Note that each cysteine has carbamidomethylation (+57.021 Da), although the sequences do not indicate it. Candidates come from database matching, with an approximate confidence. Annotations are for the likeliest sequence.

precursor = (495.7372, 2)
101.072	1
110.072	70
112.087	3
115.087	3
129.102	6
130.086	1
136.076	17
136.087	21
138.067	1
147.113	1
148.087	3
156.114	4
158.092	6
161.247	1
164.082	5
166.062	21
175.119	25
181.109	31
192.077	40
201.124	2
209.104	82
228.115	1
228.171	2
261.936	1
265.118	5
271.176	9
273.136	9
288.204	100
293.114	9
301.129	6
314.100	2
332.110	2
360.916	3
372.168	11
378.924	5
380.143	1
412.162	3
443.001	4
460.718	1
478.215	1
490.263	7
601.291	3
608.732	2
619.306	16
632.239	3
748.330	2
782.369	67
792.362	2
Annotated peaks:
110.072: imm(H)
112.087: imm(R-NH3)
136.076: imm(Y)
158.092: y1-NH3
175.119: y1
181.109: a2
209.104: b2
265.118: int. YE-CO
271.176: y2-NH3
273.136: int. HY-CO
288.204: y2
293.114: int. YE
301.129: int. HY
314.100: int. ESD-H2O
332.110: int. ESD
372.168: b3
380.143: int. YES
490.263: y4
601.291: y5-H2O
619.306: y5
782.369: y6
Top hit: AHYESDLR
Confidence: near certain, 99%
PTMs: none | Formula: C42H63N13O15 | Monoisotopic mass: 989.4567 Da | Bond coverage: 5 of 7 | Measured neutral mass: 989.460 Da

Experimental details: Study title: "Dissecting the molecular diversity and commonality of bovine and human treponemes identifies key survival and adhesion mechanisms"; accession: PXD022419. Recorded for this sample: material: cell pellet. The proteins had been digested by trypsin. The instrument used was Q Exactive.